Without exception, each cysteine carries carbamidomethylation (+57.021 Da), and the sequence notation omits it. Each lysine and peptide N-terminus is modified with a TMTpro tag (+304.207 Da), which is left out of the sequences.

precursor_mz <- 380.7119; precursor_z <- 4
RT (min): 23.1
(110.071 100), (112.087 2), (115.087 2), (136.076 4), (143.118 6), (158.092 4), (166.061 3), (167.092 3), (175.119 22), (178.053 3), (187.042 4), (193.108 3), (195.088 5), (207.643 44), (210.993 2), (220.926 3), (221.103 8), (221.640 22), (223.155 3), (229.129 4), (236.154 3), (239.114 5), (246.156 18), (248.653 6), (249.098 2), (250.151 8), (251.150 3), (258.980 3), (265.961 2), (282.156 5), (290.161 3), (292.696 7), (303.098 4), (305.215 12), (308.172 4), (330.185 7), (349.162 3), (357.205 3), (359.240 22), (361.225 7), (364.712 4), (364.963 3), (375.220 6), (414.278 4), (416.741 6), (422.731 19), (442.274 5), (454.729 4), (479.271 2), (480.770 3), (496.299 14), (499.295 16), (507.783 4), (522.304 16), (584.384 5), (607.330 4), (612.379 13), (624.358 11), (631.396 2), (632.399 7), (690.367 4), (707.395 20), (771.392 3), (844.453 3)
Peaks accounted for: y1+ 175.12 | y2+ 246.16 | y3+ 359.24 | y4+ 496.30 | y4++ 248.65 | y5+ 624.36 | y6+ 771.39 | y7++ 454.73 | b1+ 442.27 | b1++ 221.64 | b2+ 499.30 | b2++ 250.15 | b3+ 612.38 | b4++ 375.22 | y1-NH3+ 158.09 | y2-NH3+ 229.13 | y4-NH3+ 479.27 | y5-NH3+ 607.33 | y6-CH4SO+ 707.40 | y7-CH4SO+ 844.45 | y7-CH4SO++ 422.73 | a1+ 414.28 | a3+ 584.38 | prec-CH4SO++++ 364.71 | int IH-CO 223.16 | int IH 251.15 | int GIH 308.17 | immonium H 110.07 | immonium R-NH3 112.09 | tag ion 305.22 | prec-CH4SO++++ iso1 364.96
Best hit: HGIHM[Oxidation]QHIAR (confidence 99%)
Formula: C59[13C]7H107N21[15N]2O16S; Calculated mass: 1518.8162 Da; Precursor error: +1.5 ppm; Bond coverage: 9 of 9; From protein: Low molecular weight phosphotyrosine protein phosphatase (Acp1, Q9D358); Location: 67-76

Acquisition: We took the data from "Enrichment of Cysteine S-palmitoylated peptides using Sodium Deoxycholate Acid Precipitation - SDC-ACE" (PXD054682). The study's record names Acyrthosiphon pisum and Mus musculus. The study introduces SDC-ACE, an enrichment method for S-palmitoylated peptides based on their co-precipitation with sodium deoxycholate under acidic conditions. It is applied to mouse brain, to six mouse tissues compared by TMTpro labelling, and to brains of diabetic db/db mice versus wild type. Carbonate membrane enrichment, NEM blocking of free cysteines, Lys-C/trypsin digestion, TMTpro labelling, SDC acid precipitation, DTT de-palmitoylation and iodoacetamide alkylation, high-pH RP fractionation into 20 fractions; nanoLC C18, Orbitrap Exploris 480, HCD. Recorded for this sample: material: tissue membrane protein fraction (pooled TMT mix of six tissues); tmt channels: kidney, heart, brain, liver, brown adipose tissue, white adipose tissue (2 replicates each), tissue mixture; extract: SDC-ACE enriched de-palmitoylated peptides; method: TMTpro labelling, high pH RP fractionation, Orbitrap Exploris 480, HCD; fraction: high pH fraction 05. enzyme=trypsin. Precursor fragmentation: HCD.